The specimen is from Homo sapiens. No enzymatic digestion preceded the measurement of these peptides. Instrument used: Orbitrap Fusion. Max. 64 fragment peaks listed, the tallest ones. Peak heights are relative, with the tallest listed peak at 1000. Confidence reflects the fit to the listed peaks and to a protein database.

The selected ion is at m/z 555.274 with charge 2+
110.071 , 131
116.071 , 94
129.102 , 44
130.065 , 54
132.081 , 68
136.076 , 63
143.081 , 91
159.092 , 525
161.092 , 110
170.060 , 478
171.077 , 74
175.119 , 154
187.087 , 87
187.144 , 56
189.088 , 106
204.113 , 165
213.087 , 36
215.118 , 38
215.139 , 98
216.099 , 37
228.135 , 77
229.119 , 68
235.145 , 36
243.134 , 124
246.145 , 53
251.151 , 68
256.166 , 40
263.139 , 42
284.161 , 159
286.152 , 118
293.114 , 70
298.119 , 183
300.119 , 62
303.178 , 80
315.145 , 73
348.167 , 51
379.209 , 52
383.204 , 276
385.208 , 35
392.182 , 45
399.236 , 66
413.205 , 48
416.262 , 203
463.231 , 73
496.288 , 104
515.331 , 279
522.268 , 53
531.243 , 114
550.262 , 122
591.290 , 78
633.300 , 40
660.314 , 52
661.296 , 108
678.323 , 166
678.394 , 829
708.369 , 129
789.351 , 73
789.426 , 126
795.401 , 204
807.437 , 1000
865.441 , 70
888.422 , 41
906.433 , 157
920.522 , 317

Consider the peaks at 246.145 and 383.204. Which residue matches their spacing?
The separation is 137.059, consistent with histidine (H) at residue mass 137.059.

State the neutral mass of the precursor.
In daltons, 1108.533, from (m/z − 1.00728) × 2.

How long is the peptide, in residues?
Number of residues: 9.

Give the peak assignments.
246.145 y(2), 383.204 y(3), 496.288 y(4), 708.369 y(6), 795.401 y(7), 315.145 b(2), 228.135 y(2)-H2O, 229.119 y(2)-NH3, 906.433 y(8)-NH3, 298.119 b(2)-NH3, 300.119 int SPD, 379.209 int IHQ, 413.205 int SPDI, 463.231 int PDIH, 591.290 int PDIHQ, 110.071 immonium H, 159.092 immonium W

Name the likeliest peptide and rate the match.
WQSPDIHQV (99%)
Another precursor seems to contribute: STIEYVIQR [z=2] - 175.119 y(1), 189.088 b(2), 303.178 y(2), 416.262 y(3), 515.331 y(4), 678.394 y(5), 807.437 y(6), 920.522 y(7)